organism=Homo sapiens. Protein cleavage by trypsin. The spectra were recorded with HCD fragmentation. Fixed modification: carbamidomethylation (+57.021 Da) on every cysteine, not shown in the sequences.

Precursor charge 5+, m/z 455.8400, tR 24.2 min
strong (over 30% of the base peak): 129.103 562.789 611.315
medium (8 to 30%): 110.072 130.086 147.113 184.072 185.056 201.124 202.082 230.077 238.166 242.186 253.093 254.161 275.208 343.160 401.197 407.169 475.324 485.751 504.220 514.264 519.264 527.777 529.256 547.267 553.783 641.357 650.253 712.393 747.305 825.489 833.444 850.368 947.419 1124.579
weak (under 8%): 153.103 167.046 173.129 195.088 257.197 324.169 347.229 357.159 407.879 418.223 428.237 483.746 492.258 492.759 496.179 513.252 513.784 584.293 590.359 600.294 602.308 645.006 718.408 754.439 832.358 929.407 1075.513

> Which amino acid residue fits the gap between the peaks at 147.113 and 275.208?
Observed 128.095, residue mass 128.095, matched to lysine (K).

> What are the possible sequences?
NDLKRPMQAPPGHDQDSLKK [near certain, 99%]

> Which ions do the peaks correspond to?
Imm-H 110.072, y1-H2O 129.103, y1-NH3 130.086, y1 147.113, internal SL-CO 173.129, internal GH 195.088, internal SL 201.124, a2 202.082, b2 230.077, y4++ 238.166, internal LK 242.186, internal HD 253.093, internal RP 254.161, y2-H2O 257.197, y2 275.208, y8+++ 324.169, b3 343.160, internal PMQ 357.159, internal PGHD 407.169, y11+++ 407.879, y4 475.324, b8-NH3++ 483.746, y8++ 485.751, b8++ 492.258, b8++ M+1 492.759, internal HDQD 496.179, internal PPGHD 504.220, y9++ 514.264, b9-NH3++ 519.264, b9++ 527.777, y10-H2O++ 553.783, y10++ 562.789, y16+++ 602.308, y11++ 611.315, y17+++ 645.006, internal PGHDQD 650.253, y6 718.408, y7 833.444, y10 1124.579

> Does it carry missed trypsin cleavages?
2 in total, after K4 and K19.

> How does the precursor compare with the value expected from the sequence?
Error in ppm: +4.3 (calculated m/z 455.8381).